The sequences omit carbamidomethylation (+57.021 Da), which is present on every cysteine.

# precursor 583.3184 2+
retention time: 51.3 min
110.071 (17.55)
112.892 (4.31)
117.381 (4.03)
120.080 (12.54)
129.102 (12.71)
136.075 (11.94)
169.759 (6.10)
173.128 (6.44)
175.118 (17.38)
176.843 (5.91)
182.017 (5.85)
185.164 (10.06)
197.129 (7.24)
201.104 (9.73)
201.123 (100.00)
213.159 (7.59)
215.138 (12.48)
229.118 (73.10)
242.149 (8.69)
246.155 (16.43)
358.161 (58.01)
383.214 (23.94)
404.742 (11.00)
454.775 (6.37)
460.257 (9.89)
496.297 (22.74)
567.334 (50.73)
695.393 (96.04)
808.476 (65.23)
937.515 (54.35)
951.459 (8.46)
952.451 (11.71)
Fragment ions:
y1	175.118
y2	246.155
y3	383.214
y4	496.297
y5	567.334
y6	695.393
y7	808.476
y7++	404.742
y8	937.515
b2	229.118
b3	358.161
y8-H2O++	460.257
a2	201.123
int(IQ)	242.149
imm(H)	110.071
Top candidate: DLEIQALHAR, 0.99
Modified residues: none | Calculated mass: 1164.6251 Da | Intensity explained: 81% | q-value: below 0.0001 | Neutral mass: 1164.622 Da

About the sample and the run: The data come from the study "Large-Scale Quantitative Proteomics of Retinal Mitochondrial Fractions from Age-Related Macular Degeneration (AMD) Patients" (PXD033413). Source species: Homo sapiens. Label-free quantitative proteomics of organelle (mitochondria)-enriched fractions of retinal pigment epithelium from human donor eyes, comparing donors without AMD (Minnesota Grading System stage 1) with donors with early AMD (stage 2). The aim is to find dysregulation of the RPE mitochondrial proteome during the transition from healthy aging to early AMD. The sample: material: retinal pigment epithelium, organelle-enriched fraction; clinical group: early AMD (Minnesota Grading System stage 2). Protease: trypsin. Recorded on Orbitrap Fusion Lumos.